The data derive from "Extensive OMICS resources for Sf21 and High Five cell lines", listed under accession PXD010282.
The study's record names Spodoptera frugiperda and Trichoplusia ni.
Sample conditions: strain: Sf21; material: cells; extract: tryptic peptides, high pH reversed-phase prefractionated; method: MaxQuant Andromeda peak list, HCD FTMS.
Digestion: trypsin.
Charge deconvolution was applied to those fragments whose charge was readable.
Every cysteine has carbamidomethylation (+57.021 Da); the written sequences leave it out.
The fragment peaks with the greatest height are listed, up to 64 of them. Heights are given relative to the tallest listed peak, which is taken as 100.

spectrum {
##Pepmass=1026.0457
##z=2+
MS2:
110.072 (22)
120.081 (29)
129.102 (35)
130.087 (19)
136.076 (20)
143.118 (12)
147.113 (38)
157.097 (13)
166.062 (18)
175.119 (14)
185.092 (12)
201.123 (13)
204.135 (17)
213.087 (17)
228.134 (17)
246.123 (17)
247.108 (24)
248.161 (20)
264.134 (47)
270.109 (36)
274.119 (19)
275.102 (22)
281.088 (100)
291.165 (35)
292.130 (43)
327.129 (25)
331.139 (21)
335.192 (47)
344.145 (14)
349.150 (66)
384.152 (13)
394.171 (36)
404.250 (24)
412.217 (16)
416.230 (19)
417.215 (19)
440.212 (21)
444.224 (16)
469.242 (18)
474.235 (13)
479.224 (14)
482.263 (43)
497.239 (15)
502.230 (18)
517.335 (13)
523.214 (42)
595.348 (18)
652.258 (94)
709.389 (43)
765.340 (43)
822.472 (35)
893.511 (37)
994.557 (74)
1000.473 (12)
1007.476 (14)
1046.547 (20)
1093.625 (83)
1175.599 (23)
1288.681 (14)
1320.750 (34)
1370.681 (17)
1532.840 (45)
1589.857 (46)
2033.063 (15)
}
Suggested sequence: QYGLGPN[Deamidated]GGIVTALNLFSTK (98%)
Modified residues: deamidation on N7
Molecular formula: C93H147N23O29
Monoisotopic mass: 2050.0735 Da
Precursor error: +1.6 ppm
Share of listed intensity explained: 58%
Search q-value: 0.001
Measured neutral mass: 2050.077 Da
Order taken from the database: Q1-Y2, P6-N7, G8-I10
Peak labels: 120.08 -> immonium F | 129.10 -> y_1-H2O | 130.09 -> y_1-NH3 | 136.08 -> immonium Y | 147.11 -> y_1 | 185.09 -> int(PN[Deamidated]-CO) | 201.12 -> int(VT) | 213.09 -> int(PN[Deamidated]) | 228.13 -> int(LN) | 248.16 -> y_2 | 264.13 -> a_2 | 270.11 -> int(GPN[Deamidated]) | 274.12 -> b_2-H2O | 275.10 -> b_2-NH3 | 292.13 -> b_2 | 327.13 -> int(GPN[Deamidated]G) | 331.14 -> b_3-H2O | 335.19 -> y_3 | 349.15 -> b_3 | 440.21 -> int(PN[Deamidated]GGI) | 444.22 -> b_4-H2O | 482.26 -> y_4 | 502.23 -> b_5-NH3 | 595.35 -> y_5 | 709.39 -> y_6 | 822.47 -> y_7 | 893.51 -> y_8 | 994.56 -> y_9 | 1093.63 -> y_10 | 1320.75 -> y_13 | 1532.84 -> y_15 | 1589.86 -> y_16